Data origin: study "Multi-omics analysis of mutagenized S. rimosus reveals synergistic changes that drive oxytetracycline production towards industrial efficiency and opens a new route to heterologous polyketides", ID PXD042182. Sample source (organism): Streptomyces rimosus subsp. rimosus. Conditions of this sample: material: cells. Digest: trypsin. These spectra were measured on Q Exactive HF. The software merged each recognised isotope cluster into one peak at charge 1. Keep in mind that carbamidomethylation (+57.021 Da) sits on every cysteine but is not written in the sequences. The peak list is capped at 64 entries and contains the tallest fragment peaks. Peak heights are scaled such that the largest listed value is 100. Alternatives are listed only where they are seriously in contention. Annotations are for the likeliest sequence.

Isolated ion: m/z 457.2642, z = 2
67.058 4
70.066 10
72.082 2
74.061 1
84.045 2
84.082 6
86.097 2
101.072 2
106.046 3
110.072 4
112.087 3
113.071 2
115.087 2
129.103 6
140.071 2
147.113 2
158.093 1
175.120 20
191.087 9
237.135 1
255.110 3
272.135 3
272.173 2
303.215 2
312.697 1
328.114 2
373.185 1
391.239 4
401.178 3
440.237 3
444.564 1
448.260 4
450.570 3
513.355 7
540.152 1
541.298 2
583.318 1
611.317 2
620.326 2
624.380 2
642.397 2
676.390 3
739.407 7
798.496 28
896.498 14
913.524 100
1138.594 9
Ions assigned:
  175.120 y1
  303.215 y2
  513.355 y4
  642.397 y5
  798.496 y6
  272.135 b2
  401.178 b3
  611.317 b5
  739.407 b6
  158.093 y1-17
  624.380 y5-18
  312.697 y5-18^2
  391.239 y6-17^2
  255.110 b2-17
  373.185 a3
  583.318 a5
  448.260 precursor-18^2
  913.524 precursor
  70.066 Imm-P
  84.045 Imm-E-18
  84.082 Imm-K-17
  86.097 Imm-L/I
  112.087 Imm-R-17
Best match: DREPIKR (confidence 0.98)
Modifications: none
Elemental formula: C38H68N14O12
Calculated monoisotopic mass: 912.5141 Da
Error: -0.3 ppm
Intensity explained: 72%
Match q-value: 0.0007
From protein: Tetratricopeptide repeat protein (SRIMR7_32180, A0ABY3Z947)
Observed mass: 912.514 Da